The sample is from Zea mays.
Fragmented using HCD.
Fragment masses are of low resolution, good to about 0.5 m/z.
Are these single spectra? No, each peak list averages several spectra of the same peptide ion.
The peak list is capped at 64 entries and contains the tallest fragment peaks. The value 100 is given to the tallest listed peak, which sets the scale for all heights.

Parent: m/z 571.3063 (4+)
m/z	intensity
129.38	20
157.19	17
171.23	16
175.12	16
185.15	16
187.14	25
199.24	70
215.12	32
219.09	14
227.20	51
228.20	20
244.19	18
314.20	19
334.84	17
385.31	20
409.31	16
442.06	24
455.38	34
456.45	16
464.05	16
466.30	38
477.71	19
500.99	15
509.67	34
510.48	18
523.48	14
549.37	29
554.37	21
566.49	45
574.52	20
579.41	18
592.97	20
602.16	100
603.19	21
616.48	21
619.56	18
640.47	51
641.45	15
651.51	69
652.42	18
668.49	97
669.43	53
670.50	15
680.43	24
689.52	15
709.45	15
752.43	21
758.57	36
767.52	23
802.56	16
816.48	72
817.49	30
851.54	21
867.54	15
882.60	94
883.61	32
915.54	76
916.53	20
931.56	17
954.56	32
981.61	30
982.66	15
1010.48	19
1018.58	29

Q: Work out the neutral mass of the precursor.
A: M = (m/z − 1.00728) × 4 = 2281.196 Da.

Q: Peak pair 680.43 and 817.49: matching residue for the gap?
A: Here the gap is 137.06, a match for histidine (H) with its residue mass of 137.06.

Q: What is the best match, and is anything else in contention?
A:
#1 RQGLNVVDVVALSGGHTIGM(ox)SR, 99%

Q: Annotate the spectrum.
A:
y12²⁺ 602.16
b6 668.49
b8 882.60
y13²⁺ 651.51
b6 iso1 669.43
y11²⁺ 566.49
y4 466.30
y15²⁺ 758.57
b4 455.38
b8 iso1 883.61
b9 981.61
y7 817.49
y10 1018.58
b8²⁺ 442.06
y6 680.43
b7 767.52
a3 314.20
y5 579.41
y2-H2O 244.19
b6²⁺ 334.84
y1-H2O 157.19
y9 931.56
y1 175.12
y3 409.31
b9 iso1 982.66

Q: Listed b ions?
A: b4, b6, b7, b8 and b9.

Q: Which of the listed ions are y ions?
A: y1, y3, y4, y5, y6, y7, y9, y10, y11, y12, y13 and y15.

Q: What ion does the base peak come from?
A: The identity of the m/z 602.16 peak is y12²⁺: the last 12 residues (ALSGGHTIGMSR), charge 2+.

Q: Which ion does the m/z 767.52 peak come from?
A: The peak at m/z 767.52 belongs to b7, i.e. the first 7 residues (RQGLNVV), charge 1+.